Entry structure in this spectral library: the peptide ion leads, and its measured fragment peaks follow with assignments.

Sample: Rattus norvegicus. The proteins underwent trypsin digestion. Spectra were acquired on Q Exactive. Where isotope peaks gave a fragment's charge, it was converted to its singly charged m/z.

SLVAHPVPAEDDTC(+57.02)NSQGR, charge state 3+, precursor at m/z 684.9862
158.092 6 y1-NH3
169.097 19 int. PA
169.133 10
173.128 75 a2
175.118 21 y1
178.053 14
181.108 8 int. AH-CO
201.123 30 b2
209.103 14 int. AH
225.042 11
231.061 7 int. DD
232.140 32 y2
235.119 11 int. HP
239.094 15
262.085 6 int. TC(+57.02)
298.139 19 int. PAE
299.060 16
300.190 16 b3
308.171 21 int. VAH
316.175 11
334.184 14 int. HPV
343.172 9 y3-NH3
355.068 42
359.026 97
360.197 19 y3
405.225 12 int. VAHP
413.166 19 int. PAED
418.992 8
429.088 15
430.087 31
447.230 55 y4
476.297 9
480.292 38 a5
504.295 16
508.287 64 b5
528.191 26 int. PAEDD
544.245 19 y5-NH3
561.272 92 y5
605.340 22 b6
675.274 6 y12++
676.412 20 a7
704.278 22 y6-NH3
704.406 100 b7
721.302 97 y6
805.326 10 y7-NH3
822.349 61 y7
844.504 7 a9
872.498 41 b9
916.450 7
919.367 7 y8-H2O
920.352 9 y8-NH3
937.376 33 y8
1001.536 20 b10
1031.476 6
1034.395 7 y9-H2O
1035.380 12 y9-NH3
1052.402 38 y9
1116.558 9 b11
1163.435 7 y10-H2O
1181.423 8
1231.587 23 b12
1252.481 8 y11
1331.525 15 y12-H2O
1349.532 12 y12
Chance of being right: 0.99